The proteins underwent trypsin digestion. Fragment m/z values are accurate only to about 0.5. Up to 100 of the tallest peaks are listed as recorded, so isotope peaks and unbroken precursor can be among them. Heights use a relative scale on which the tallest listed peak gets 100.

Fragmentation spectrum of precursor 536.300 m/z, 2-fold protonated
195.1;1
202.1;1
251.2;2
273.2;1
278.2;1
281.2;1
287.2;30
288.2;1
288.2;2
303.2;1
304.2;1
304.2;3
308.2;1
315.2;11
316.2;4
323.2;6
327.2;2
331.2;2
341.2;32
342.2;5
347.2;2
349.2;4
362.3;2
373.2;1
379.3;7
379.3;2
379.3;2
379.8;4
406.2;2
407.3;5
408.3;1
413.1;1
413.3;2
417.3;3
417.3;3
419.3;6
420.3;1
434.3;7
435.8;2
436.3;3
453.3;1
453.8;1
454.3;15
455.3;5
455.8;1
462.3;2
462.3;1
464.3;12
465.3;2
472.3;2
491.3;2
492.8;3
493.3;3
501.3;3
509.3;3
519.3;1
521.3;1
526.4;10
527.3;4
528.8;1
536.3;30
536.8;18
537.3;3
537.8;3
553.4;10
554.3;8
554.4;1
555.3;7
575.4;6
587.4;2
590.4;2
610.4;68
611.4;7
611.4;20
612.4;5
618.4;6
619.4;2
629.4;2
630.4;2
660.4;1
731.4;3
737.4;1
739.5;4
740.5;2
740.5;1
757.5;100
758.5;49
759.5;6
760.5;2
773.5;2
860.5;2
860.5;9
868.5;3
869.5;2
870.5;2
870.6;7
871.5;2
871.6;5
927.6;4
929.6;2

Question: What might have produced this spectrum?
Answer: SGGIFGVLHGK [99%]

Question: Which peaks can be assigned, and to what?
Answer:
| m/z | ion |
|---|---|
| 287.2 | a4 |
| 315.2 | b4 |
| 323.2 | y3-H2O |
| 341.2 | y3 |
| 379.3 | y7²⁺ |
| 434.3 | a5 |
| 435.8 | y8²⁺ |
| 454.3 | y4 |
| 455.3 | y4+i |
| 462.3 | b5 |
| 464.3 | y9²⁺ |
| 491.3 | a6 |
| 492.8 | y10²⁺ |
| 501.3 | b6-H2O |
| 553.4 | y5 |
| 610.4 | y6 |
| 611.4 | y6+i |
| 618.4 | b7 |
| 619.4 | b7+i |
| 731.4 | b8 |
| 739.5 | y7-H2O |
| 757.5 | y7 |
| 758.5 | y7+i |
| 868.5 | b9 |
| 870.6 | y8 |
| 871.5 | y8+i |
| 927.6 | y9 |

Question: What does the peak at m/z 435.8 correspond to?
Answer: m/z 435.8 is identified as y8²⁺, representing the last 8 residues (IFGVLHGK), charge 2+.

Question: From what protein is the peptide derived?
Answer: Protein FMP42 (FMP42, Q04991), residues 283 to 293.